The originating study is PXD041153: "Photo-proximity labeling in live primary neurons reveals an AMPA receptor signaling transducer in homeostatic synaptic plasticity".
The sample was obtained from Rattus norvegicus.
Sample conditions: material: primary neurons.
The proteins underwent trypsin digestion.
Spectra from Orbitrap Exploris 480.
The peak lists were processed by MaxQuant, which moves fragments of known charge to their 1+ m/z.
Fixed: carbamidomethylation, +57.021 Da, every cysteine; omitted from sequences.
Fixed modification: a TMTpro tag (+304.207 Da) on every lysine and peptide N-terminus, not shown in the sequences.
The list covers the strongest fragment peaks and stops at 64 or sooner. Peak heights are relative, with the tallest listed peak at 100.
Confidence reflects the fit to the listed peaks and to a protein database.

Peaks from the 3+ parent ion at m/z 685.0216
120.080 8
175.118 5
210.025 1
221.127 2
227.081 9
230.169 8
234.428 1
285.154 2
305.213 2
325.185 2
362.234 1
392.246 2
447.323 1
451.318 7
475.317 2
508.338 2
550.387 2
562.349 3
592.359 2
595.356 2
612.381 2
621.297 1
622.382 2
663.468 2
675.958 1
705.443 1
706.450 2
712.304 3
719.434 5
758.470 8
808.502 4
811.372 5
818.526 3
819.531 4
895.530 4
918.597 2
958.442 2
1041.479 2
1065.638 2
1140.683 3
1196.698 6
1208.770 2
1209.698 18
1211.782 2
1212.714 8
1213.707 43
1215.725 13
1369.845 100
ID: SCCVFTFQPNGK 90%
PTMs: only the fixed ones; Calculated monoisotopic mass: 2052.0418 Da; Precursor error: +0.6 ppm; Intensity explained: 13%; Bond coverage: 8 of 11; Protein: Tripartite motif-containing protein 3 (Trim3, O70277); Location: 596-607; Species: Rattus norvegicus; Stretches of unproven order: T6-Q8
Marked peaks:
120.080 → imm. F
451.318 → y1+
719.434 → y4+
811.372 → b4+
712.304 → b3+
392.246 → b1+
305.213 → whole tag
622.382 → y3+
508.338 → y2+
1041.479 → b6-H2O+
958.442 → b5+